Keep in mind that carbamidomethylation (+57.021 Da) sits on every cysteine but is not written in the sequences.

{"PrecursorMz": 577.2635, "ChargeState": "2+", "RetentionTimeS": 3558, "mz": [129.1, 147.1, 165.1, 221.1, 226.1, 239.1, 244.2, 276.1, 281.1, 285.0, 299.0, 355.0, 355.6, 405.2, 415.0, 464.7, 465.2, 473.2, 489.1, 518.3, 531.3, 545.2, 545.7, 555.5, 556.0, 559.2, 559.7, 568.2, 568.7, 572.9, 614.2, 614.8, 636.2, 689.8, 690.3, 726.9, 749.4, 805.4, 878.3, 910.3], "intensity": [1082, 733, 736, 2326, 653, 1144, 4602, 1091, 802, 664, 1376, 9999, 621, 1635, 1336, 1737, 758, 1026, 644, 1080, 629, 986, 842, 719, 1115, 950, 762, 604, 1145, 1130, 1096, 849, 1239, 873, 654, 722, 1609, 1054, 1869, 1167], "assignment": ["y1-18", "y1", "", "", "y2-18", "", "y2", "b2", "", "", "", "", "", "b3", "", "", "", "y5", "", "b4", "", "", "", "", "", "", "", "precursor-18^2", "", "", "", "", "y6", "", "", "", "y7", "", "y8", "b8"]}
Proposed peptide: M(+15.99)QELYGGDPK [99%]
Modified residues: oxidation on M1
Chemical formula: C49H76N12O18S
Calculated mass: 1152.5121 Da
Precursor error: +0.3 ppm
Backbone bonds with an ion: 6 of 9
Protein: 17S U2 SnRNP complex component HTATSF1 (Htatsf1, Q8BGC0)
Protein's organism: Mus musculus
Observed mass: 1152.512 Da

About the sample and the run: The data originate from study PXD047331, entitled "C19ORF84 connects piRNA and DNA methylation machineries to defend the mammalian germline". Derived from Mus musculus. Digested with trypsin. Setup: Orbitrap Fusion Lumos, HCD. Fragment masses are of low resolution, good to about 0.5 m/z.